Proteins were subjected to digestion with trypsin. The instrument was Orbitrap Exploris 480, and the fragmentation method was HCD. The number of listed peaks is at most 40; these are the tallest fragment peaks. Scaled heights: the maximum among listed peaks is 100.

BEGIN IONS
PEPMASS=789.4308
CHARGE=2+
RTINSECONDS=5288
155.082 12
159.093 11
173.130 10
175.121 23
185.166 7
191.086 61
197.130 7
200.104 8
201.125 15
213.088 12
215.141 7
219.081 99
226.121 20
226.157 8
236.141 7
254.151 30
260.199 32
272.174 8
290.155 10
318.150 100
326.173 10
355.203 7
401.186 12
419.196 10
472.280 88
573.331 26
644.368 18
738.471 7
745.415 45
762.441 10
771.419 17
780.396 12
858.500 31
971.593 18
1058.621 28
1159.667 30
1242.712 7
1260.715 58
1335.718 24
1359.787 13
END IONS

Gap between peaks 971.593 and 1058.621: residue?
They sit 87.028 apart, and that matches serine (S) (residue mass 87.032).

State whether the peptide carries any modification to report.
Yes. On the peptide: oxidation on M1.

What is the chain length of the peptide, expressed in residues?
Residue count: 15.

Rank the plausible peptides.
M(+15.99)AVTTSLITATPDLK
Confidence: high

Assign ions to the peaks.
155.08 [b2-CH4SO], 173.13 [internal-VT-CO], 191.09 [a2], 197.13 [internal-IT-H2O], 201.13 [internal-VT], 213.09 [internal-PD], 215.14 [internal-IT], 219.08 [b2], 254.15 [b3-CH4SO], 260.20 [y2], 290.16 [a3], 318.15 [b3], 326.17 [internal-PDL], 355.20 [b4-CH4SO], 401.19 [b4-H2O], 419.20 [b4], 472.28 [y4], 573.33 [y5], 644.37 [y6], 745.42 [y7], 858.50 [y8], 971.59 [y9], 1058.62 [y10], 1159.67 [y11], 1242.71 [y12-H2O], 1260.72 [y12], 1359.79 [y13]

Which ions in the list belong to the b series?
b2, b3 and b4.